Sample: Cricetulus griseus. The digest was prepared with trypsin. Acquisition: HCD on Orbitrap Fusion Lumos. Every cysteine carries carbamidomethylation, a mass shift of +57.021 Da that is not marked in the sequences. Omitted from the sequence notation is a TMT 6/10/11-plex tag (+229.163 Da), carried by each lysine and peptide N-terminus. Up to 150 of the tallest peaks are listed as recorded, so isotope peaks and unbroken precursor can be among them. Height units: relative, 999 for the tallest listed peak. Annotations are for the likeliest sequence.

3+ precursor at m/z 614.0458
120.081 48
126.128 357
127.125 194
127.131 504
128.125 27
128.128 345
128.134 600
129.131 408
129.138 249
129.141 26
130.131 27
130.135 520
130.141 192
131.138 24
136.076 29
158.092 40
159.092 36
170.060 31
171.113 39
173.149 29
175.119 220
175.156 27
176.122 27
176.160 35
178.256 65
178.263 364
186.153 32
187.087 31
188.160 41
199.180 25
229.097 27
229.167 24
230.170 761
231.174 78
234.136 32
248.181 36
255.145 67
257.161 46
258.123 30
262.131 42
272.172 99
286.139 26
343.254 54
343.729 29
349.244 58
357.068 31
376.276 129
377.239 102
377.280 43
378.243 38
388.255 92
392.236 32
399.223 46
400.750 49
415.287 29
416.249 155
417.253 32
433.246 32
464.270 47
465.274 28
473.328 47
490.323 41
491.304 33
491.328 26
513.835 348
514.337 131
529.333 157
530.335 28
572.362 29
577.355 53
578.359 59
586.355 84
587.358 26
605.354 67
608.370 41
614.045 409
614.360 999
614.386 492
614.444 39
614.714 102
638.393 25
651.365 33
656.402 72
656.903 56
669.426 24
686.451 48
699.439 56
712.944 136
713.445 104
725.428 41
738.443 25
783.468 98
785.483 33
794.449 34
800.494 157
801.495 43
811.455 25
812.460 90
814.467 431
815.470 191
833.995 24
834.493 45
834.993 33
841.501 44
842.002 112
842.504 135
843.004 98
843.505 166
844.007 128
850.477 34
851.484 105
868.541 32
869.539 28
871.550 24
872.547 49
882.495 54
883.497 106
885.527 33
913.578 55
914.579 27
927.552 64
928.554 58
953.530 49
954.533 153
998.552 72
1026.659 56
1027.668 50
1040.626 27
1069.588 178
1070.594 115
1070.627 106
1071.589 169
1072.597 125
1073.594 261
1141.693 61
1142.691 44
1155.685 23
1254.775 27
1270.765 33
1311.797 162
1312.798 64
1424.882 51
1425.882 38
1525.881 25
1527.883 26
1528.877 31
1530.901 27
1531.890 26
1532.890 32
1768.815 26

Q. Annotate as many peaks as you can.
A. 126.128 -> reporter ion, 127.125 -> reporter ion, 127.131 -> reporter ion, 128.125 -> reporter ion, 128.128 -> reporter ion, 128.134 -> reporter ion, 129.131 -> reporter ion, 129.138 -> reporter ion, 129.141 -> reporter ion, 130.131 -> reporter ion, 130.135 -> reporter ion, 130.141 -> reporter ion, 131.138 -> reporter ion, 158.092 -> y1-NH3, 159.092 -> immonium W, 175.119 -> y1, 176.122 -> y1 M+1, 230.170 -> cleaved tag, 231.174 -> cleaved tag M+1, 255.145 -> y2-NH3, 272.172 -> y2, 286.139 -> int GLD, 343.729 -> y4++, 388.255 -> a1, 392.236 -> y5-NH3++, 399.223 -> int IGLD, 400.750 -> y5++, 416.249 -> b1, 417.253 -> b1 M+1, 513.835 -> y7++, 514.337 -> y7++ M+1, 529.333 -> b2, 530.335 -> b2 M+1, 586.355 -> b3, 587.358 -> b3 M+1, 608.370 -> parent-NH3+++, 614.045 -> parent+++, 656.402 -> y10++, 656.903 -> y10++ M+1, 669.426 -> y4-NH3, 686.451 -> y4, 699.439 -> b4, 712.944 -> y11++, 713.445 -> y11++ M+1, 783.468 -> y5-NH3, 800.494 -> y5, 801.495 -> y5 M+1, 814.467 -> b5, 815.470 -> b5 M+1, 913.578 -> y6, 914.579 -> y6 M+1, 927.552 -> b6, 928.554 -> b6 M+1, 1026.659 -> y7, 1027.668 -> y7 M+1, 1040.626 -> b7, 1141.693 -> y8, 1142.691 -> y8 M+1, 1254.775 -> y9, 1311.797 -> y10, 1312.798 -> y10 M+1, 1424.882 -> y11, 1425.882 -> y11 M+1

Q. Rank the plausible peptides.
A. WIGLDLINGKPR
Confidence in the match: confident

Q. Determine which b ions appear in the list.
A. b1, b2, b3, b4, b5, b6 and b7.